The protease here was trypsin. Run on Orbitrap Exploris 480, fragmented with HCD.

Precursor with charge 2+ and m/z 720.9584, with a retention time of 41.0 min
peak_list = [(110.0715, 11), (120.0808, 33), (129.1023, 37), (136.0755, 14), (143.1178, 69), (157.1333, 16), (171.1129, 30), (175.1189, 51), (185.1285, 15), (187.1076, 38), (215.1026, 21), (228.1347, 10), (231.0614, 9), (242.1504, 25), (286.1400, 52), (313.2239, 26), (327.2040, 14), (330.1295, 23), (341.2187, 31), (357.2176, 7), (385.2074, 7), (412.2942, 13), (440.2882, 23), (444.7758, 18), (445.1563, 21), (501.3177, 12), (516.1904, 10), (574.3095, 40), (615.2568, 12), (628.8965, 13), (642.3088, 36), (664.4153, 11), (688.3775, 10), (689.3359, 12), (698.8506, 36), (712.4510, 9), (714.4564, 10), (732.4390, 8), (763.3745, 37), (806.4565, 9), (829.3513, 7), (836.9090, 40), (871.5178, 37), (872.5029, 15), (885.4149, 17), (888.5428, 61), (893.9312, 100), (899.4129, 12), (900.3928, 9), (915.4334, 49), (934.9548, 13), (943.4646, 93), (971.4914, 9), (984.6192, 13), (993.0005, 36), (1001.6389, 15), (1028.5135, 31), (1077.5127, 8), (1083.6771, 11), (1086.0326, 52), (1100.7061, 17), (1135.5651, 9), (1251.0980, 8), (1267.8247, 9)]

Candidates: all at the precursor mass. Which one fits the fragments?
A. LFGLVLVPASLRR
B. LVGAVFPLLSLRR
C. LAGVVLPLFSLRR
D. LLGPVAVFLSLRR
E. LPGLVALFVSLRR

C fits best.

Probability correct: 0.99
Peak labels: 120.0808 imm. F, 157.1333 a2, 175.1189 y1, 185.1285 b2, 228.1347 internal AGV, 242.1504 b3, 313.2239 a4, 327.2040 internal AGVV, 341.2187 b4, 412.2942 a5, 440.2882 b5, 444.7758 y7²⁺, 501.3177 y8²⁺, 628.8965 y11²⁺, 664.4153 y12²⁺, 712.4510 prec-NH3²⁺, 871.5178 y7-NH3, 888.5428 y7, 1083.6771 y9-NH3, 1100.7061 y9
Probably mixed in: GLDVDDVDAVVNFELPRDPEDYVHR [z=4] - 171.1129 b2, 286.1400 b3, 385.2074 b4, 574.3095 y4, 689.3359 y5, 900.3928 b9, 915.4334 y7